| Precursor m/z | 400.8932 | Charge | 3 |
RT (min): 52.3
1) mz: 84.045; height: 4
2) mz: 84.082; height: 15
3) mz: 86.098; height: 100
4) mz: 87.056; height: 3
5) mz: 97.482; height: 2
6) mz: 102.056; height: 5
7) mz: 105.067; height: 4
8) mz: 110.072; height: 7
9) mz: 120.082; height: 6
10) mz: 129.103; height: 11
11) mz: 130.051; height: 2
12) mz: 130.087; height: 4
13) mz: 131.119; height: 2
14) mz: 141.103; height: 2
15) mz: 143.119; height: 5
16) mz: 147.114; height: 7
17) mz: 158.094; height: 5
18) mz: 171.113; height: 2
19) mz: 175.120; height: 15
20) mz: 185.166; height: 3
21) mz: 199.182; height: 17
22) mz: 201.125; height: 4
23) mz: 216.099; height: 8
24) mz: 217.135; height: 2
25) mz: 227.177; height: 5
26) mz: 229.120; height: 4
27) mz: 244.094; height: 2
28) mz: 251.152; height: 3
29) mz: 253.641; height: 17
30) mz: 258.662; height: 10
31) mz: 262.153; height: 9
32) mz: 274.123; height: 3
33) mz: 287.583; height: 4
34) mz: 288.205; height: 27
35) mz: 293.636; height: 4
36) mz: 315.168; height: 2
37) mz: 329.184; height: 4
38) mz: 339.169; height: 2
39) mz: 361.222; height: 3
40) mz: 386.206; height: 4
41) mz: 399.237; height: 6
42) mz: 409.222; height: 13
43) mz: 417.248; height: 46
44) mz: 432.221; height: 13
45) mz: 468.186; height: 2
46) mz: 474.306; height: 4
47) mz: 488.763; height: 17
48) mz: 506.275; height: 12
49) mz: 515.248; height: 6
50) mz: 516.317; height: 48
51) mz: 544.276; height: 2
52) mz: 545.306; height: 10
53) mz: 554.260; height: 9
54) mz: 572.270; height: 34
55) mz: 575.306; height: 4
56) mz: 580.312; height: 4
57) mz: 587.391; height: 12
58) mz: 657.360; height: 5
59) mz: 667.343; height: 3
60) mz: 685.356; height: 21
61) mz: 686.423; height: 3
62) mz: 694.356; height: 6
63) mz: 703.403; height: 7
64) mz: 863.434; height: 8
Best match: KEAGEGLVELR
Estimated confidence: firm, 99%
Could also be: -
Molecular formula: C51H89N15O18
Mass error: +5.6 ppm
Bonds covered: 8 of 10
Stretches of unproven order: K1-A3
Assignments: 175.120: y1+ +R, 288.205: y2+ +L, 417.248: y3+ +E, 516.317: y4+ +V, 258.662: y4++, 686.423: y6+ +GL, 329.184: b3+ +KEA, 386.206: b4+ +G, 515.248: b5+ +E, 572.270: b6+ +G, 685.356: b7+ +L, 158.094: y1-NH3+, 399.237: y3-H2O+, 554.260: b6-H2O+, 667.343: b7-H2O+, 544.276: a6+, 657.360: a7+, 143.119: internal-GL-CO, 171.113: internal-GL, 201.125: internal-VE-CO, 229.120: internal-VE, 244.094: internal-GEG, 84.045: imm. E-H2O, 84.082: imm. K-NH3, 86.098: imm. L/I, 102.056: imm. E

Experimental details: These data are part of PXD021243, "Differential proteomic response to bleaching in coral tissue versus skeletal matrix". Recorded for this sample: organism: Montipora capitata; material: skeletal matrix; treatment: non-bleached. Enzymatic digestion was performed using trypsin. MS/MS on Q Exactive, fragmentation by HCD.